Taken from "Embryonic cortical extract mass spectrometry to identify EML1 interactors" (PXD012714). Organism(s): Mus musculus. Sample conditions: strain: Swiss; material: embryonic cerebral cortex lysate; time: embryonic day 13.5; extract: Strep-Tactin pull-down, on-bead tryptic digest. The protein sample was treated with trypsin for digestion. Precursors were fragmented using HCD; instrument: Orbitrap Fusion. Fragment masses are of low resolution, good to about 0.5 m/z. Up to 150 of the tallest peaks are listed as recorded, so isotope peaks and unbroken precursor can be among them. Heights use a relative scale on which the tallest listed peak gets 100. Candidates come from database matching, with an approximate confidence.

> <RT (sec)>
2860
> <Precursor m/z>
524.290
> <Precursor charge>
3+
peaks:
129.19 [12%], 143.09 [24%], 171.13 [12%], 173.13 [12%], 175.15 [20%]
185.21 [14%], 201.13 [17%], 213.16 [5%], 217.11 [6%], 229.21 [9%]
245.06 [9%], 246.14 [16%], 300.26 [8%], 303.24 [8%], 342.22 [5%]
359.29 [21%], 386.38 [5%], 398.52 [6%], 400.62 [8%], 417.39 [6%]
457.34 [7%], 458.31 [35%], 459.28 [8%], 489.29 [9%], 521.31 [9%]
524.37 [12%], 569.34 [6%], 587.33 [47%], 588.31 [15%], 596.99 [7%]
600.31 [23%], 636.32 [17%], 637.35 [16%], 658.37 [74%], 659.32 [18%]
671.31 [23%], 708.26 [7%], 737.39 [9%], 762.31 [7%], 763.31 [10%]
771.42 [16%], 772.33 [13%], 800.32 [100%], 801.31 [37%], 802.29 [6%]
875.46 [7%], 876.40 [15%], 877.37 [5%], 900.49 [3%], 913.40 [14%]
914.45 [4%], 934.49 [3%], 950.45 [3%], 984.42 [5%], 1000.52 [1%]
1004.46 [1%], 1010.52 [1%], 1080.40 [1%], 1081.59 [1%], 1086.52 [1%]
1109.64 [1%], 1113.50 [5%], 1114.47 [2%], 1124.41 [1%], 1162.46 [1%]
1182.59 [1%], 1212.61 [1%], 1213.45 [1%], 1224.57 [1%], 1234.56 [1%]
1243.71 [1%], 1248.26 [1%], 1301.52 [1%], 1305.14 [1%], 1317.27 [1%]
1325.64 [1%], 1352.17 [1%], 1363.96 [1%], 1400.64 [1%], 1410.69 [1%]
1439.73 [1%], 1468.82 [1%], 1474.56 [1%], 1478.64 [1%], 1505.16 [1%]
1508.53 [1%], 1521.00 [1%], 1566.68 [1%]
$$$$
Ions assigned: y2+ +VK (246.14), y3+ +L (359.29), y4+ +V (458.31), y5+ +E (587.33), y7+ +NV (800.32), y7++ (400.62), y8+ +L (913.40), b2+ +SS (175.15), b7+ (658.37), b8+ +L (771.42), b8++ (386.38), b10+ +NV (984.42), b11+ +E (1113.50), b12+ +V (1212.61), b13+ +L (1325.64), y1-H2O+ (129.19), y3-NH3+ (342.22), y5-H2O+ (569.34), y2-NH3+ or b5++ (229.21), y4+ iso1 (459.28), y5+ iso1 (588.31), b7+ iso1 (659.32), y7+ iso1 (801.31), y8+ iso1 (914.45)
Likeliest peptide: SSPGQSNLNVEVLVK - fairly high
Modified residues: none
Molecular formula: C67H115N19O24
Calculated mass: 1569.8362 Da
Explained intensity: 58%
Protein's organism: Mus musculus
Observed mass: 1569.848 Da
Order taken from the database: P3-N7, N9-V10, V14-K15